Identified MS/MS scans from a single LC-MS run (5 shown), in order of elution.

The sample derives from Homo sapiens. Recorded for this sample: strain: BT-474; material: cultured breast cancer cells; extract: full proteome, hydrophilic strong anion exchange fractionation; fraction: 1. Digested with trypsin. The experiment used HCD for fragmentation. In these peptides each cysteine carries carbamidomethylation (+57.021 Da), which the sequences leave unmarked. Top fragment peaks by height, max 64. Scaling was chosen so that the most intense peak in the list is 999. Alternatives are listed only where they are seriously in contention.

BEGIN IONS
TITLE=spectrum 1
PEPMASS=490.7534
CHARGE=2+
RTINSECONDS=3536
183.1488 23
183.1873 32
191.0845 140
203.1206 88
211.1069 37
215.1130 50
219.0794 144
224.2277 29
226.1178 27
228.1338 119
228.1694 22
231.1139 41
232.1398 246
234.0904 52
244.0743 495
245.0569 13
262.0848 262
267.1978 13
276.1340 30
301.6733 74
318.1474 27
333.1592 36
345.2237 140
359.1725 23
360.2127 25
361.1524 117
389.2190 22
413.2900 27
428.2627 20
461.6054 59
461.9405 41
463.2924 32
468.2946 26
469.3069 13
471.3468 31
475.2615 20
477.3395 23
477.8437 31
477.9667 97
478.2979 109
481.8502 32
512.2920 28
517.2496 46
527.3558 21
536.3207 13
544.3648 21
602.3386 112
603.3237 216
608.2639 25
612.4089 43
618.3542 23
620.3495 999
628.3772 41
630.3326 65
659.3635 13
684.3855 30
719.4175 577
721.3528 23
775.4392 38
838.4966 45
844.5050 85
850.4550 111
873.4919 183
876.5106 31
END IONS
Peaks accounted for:
y2 +GR: 232.1398
y3 +I: 345.2237
y5 +QF: 620.3495
y6 +V: 719.4175
y6^2+: 360.2127
y7 +M: 850.4550
b2 +[Carbamyl]-SM: 262.0848
b3 +V: 361.1524
y2-17: 215.1130
y4-17: 475.2615
y5-17: 603.3237
b2-18: 244.0743
a2: 234.0904
a3: 333.1592
int MV-28: 203.1206
int VQ: 228.1338
int MV: 231.1139
int QF: 276.1340
int MVQ: 359.1725
int QFI: 389.2190
Top hit: [Carbamyl]-SMVQFIGR - secure, 99%

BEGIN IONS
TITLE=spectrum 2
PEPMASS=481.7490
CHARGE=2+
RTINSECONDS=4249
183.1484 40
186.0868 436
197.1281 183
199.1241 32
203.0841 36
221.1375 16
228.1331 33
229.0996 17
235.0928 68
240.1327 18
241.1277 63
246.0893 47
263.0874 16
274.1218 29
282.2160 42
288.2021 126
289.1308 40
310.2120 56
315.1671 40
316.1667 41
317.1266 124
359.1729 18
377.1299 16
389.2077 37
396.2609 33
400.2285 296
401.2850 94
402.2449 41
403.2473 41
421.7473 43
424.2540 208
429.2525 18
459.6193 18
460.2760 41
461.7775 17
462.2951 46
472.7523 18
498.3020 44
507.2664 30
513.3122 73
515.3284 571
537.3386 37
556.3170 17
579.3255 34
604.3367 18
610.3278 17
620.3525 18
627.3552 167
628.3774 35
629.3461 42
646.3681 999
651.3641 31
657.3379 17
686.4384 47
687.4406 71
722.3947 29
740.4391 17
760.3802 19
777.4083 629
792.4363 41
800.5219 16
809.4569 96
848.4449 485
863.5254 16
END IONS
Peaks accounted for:
y2 +LR: 288.2021
y3 +L: 401.2850
y4 +N: 515.3284
y5 +M: 646.3681
y6 +M: 777.4083
y6^2+: 389.2077
y7 +A: 848.4449
b2 +[Carbamyl]-AA: 186.0868
b3 +M: 317.1266
y4-17: 498.3020
y5-17: 629.3461
y6-17: 760.3802
a3: 289.1308
int AM: 203.0841
int NL: 228.1331
int MM-28: 235.0928
int MN: 246.0893
int MM: 263.0874
int MNL: 359.1729
int MMN: 377.1299
Top hit: [Carbamyl]-AAMMNLLR - secure, 99%

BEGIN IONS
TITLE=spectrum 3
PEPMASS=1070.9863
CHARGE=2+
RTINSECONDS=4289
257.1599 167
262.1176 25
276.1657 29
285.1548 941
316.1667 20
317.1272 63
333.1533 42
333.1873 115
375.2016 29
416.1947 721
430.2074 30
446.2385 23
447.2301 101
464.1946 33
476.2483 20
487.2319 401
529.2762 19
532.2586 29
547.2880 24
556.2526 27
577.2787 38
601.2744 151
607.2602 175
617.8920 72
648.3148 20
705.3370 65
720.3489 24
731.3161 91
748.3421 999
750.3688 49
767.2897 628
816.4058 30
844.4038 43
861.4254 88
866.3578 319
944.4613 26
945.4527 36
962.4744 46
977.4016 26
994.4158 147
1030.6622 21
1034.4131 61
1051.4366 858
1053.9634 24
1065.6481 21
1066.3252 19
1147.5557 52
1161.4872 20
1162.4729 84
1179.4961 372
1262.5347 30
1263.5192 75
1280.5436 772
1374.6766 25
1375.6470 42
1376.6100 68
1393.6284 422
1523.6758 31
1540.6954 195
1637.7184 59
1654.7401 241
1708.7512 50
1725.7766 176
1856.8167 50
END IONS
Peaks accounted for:
y2 +TR: 276.1657
y3 +G: 333.1873
y4 +N: 447.2301
y5 +C: 607.2602
y6 +C: 767.2897
y7 +V: 866.3578
y8 +Q: 994.4158
y9 +G: 1051.4366
y10 +Q: 1179.4961
y11 +T: 1280.5436
y12 +L: 1393.6284
y13 +F: 1540.6954
y14 +N: 1654.7401
y15 +A: 1725.7766
y16 +M: 1856.8167
b3 +[Carbamyl]-GAL: 285.1548
b4 +M: 416.1947
b5 +A: 487.2319
b6 +N: 601.2744
b7 +F: 748.3421
b8 +L: 861.4254
b9 +T: 962.4744
b11 +QG: 1147.5557
b13 +QV: 1374.6766
y4-17: 430.2074
y9-17: 1034.4131
y10-18: 1161.4872
y10-17: 1162.4729
y11-18: 1262.5347
y11-17: 1263.5192
y12-17: 1376.6100
y13-17: 1523.6758
y14-17: 1637.7184
y15-17: 1708.7512
b7-17: 731.3161
b8-17: 844.4038
b9-18: 944.4613
b9-17: 945.4527
a3: 257.1599
a7: 720.3489
int NF: 262.1176
int ALM: 316.1667
int MAN: 317.1272
int ANF: 333.1533
int NFL: 375.2016
int ANFL: 446.2385
int MANF: 464.1946
int NFLT: 476.2483
Top hit: [Carbamyl]-GALMANFLTQGQVCCNGTR - secure, 99%

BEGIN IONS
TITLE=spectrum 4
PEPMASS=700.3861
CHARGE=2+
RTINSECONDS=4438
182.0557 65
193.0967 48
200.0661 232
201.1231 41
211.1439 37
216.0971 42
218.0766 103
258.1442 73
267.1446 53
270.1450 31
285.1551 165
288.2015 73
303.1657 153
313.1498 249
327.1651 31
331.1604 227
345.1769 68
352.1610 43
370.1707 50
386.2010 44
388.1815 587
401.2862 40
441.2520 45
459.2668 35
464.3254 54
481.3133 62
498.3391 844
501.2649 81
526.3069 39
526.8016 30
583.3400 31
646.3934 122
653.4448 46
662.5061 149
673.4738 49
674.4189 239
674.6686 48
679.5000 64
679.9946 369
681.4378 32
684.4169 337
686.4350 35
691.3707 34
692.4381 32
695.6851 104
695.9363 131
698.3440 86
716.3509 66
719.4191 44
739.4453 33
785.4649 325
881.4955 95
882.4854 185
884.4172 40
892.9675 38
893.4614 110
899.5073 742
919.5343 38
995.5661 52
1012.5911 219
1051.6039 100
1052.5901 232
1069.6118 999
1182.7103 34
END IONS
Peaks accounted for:
y2 +IR: 288.2015
y3 +I: 401.2862
y4 +P: 498.3391
y5 +W: 684.4169
y6 +T: 785.4649
y7 +N: 899.5073
y8 +L: 1012.5911
y9 +G: 1069.6118
b2 +[Carbamyl]-SS: 218.0766
b3 +I: 331.1604
b4 +G: 388.1815
b5 +L: 501.2649
b7 +NT: 716.3509
y4-17: 481.3133
y7-18: 881.4955
y7-17: 882.4854
y7-18^2+: 441.2520
y8-17: 995.5661
y9-18: 1051.6039
y9-17: 1052.5901
y9-18^2+: 526.3069
y9-17^2+: 526.8016
y10-17^2+: 583.3400
b2-18: 200.0661
b3-18: 313.1498
b4-18: 370.1707
b7-18: 698.3440
b8-18: 884.4172
a3: 303.1657
int SI: 201.1231
int PI: 211.1439
int NT: 216.0971
int SIG: 258.1442
int GLN: 285.1551
int GLNT: 386.2010
Top hit: [Carbamyl]-SSIGLNTWPIIR - secure, 99%

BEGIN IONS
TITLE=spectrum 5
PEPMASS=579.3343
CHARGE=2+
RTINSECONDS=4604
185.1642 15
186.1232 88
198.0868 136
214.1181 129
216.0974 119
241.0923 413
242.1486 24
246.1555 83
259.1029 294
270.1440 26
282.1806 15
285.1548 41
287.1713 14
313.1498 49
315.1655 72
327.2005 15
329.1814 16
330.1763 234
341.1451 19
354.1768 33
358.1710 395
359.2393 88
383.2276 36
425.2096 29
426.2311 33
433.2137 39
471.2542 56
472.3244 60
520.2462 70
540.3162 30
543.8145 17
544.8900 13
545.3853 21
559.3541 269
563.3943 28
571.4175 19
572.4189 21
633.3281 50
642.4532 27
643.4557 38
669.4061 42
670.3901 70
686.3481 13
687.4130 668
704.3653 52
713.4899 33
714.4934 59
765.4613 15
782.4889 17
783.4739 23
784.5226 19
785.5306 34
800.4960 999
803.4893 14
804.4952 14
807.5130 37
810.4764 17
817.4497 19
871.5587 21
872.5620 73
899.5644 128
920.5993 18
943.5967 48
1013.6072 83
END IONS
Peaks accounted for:
y2 +AR: 246.1555
y3 +L: 359.2393
y4 +L: 472.3244
y5 +S: 559.3541
y6 +Q: 687.4130
y7 +I: 800.4960
y8 +V: 899.5644
y9 +N: 1013.6072
b2 +[Carbamyl]-TN: 259.1029
b3 +V: 358.1710
b4 +I: 471.2542
b6 +QS: 686.3481
y6-18: 669.4061
y6-17: 670.3901
y7-18: 782.4889
y7-17: 783.4739
b2-18: 241.0923
b3-17: 341.1451
a3: 330.1763
int NV-28: 186.1232
int QS-18: 198.0868
int NV: 214.1181
int QS: 216.0974
int IQ: 242.1486
int NVI: 327.2005
int IQS: 329.1814
Top hit: [Carbamyl]-TNVIQSLLAR - secure, 99%